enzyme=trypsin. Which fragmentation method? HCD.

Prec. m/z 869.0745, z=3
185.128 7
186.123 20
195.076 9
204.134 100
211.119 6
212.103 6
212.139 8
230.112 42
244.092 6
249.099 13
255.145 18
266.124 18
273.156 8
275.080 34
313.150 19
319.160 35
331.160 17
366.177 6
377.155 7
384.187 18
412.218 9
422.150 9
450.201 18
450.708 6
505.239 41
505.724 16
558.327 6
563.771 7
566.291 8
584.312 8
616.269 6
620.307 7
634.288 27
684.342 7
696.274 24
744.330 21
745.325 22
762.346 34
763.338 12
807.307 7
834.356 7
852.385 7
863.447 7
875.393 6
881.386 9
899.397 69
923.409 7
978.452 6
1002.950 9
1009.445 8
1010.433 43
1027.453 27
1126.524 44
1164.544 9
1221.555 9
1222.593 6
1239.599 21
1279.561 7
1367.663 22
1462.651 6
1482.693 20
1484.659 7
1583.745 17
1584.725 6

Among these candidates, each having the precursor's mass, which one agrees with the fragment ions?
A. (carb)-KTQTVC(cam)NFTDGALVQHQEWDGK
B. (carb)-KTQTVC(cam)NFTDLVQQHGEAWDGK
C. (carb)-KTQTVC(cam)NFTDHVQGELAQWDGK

Candidate A. Ion types: b and y; matched: 19 for A, 14 for B and 10 for C.

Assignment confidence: very high
Annotation:
ion	m/z
AL internal	185.128
y2-H2O	186.123
y2	204.134
TQ-H2O internal	212.103
TQ internal	230.112
DGA internal	244.092
b2-H2O	255.145
QH internal	266.124
b2	273.156
C(cam)N internal	275.080
TQT-H2O internal	313.150
y3	319.160
TQT internal	331.160
b3-NH3	384.187
C(cam)NF internal	422.150
y7++	450.201
y4	505.239
y8-NH3++	505.724
y9++	563.771
b5-NH3	584.312
y5-H2O	616.269
y10++	620.307
y5	634.288
y12++	684.342
b6-NH3	744.330
y6-NH3	745.325
y6	762.346
b7	875.393
y7-H2O	881.386
y7	899.397
y17++	1002.950
y8-H2O	1009.445
y8-NH3	1010.433
y8	1027.453
y9	1126.524
b21-NH3++	1221.555
y10-NH3	1222.593
y10	1239.599
y12	1367.663
b13-NH3	1462.651
y13	1482.693
y14	1583.745